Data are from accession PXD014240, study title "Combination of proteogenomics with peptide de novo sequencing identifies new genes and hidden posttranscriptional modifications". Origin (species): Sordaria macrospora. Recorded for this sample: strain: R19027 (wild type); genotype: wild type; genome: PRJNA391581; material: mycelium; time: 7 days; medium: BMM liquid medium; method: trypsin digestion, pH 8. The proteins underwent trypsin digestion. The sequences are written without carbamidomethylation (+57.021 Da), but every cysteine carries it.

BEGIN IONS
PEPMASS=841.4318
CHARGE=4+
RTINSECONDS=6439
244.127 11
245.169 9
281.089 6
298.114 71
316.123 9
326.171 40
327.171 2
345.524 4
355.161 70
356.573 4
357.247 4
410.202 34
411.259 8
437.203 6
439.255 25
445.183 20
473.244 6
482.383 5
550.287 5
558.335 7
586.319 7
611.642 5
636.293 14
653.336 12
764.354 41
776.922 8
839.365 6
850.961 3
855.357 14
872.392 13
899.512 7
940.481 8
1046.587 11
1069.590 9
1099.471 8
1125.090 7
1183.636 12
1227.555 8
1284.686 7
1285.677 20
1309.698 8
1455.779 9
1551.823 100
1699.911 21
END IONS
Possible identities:
1) NNSFPSGPAPEQPIDIFPAVTHFADAITALPK, probable, 90%
Modifications: none
Calculated mass: 3361.6983 Da
Precursor error: -0.1 ppm
Intensity explained: 66%
Backbone bonds with an ion: 8 of 31
Species: Sordaria macrospora
Precursor neutral mass: 3361.698 Da
Fragment annotation: 1551.82: y15; 298.11: b3-H2O; 355.16: int. PEQ; 326.17: int. PID; 410.20: int. PSGPA; 439.26: int. PIDI; 445.18: b4-H2O; 855.36: b9-NH3; 872.39: b9; 1183.64: y11; 653.34: int. PAVTHF; 1046.59: y10; 316.12: b3; 411.26: y4-NH3; 899.51: y9; 586.32: int. PIDIF; 1284.69: y12; 357.25: y3